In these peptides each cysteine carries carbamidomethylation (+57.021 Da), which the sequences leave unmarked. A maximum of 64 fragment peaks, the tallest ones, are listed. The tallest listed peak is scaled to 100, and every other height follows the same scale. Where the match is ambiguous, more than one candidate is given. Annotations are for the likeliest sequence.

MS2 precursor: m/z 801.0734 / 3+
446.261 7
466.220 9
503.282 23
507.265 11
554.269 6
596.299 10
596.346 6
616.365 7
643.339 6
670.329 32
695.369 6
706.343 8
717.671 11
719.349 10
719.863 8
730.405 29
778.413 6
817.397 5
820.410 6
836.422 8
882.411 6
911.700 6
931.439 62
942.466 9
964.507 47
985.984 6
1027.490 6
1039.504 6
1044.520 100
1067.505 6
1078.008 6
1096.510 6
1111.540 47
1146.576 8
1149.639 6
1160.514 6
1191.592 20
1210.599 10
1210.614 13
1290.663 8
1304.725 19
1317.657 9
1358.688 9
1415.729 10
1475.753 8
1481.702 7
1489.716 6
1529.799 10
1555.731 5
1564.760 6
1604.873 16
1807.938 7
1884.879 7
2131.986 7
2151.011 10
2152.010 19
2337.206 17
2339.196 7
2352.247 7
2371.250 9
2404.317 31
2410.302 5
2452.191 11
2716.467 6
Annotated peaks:
446.26: y4
503.28: y5 +G
616.37: y6 +L
730.41: y7 +N
964.51: y9 +YA
1111.54: y10 +M(ox)
1210.61: y11 +V
507.27: b4
670.33: b5 +Y
817.40: b6 +F
931.44: b7 +N
466.22: b7^2+
1044.52: b8 +L
1191.59: b9 +F
596.30: b9^2+
1290.66: b10 +V
719.35: b11^2+ +M(ox)
1067.51: y18-NH3^2+
1027.49: b8-NH3
Sequence: HLQQYFNLFVM(ox)YANLGVAEK (confidence 99%)
Mods: oxidation on M11
Error: +2.0 ppm
Intensity explained: 53%
Bond coverage: 12 of 19
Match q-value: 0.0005
Precursor neutral mass: 2400.198 Da
Stretches of unproven order: H1-Q4, Y12-A13, V17-K20

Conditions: Sample organism: Mus musculus. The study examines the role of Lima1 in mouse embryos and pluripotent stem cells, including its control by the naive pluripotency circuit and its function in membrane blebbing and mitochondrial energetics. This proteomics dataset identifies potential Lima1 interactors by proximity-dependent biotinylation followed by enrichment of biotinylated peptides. The sample: treatment: proximity-dependent biotinylation of Lima1 interactors; extract: anti-biotin antibody enrichment of biotinylated peptides. The peptides come from proteins digested with trypsin. MS used: timsTOF Pro. The software merged each recognised isotope cluster into one peak at charge 1.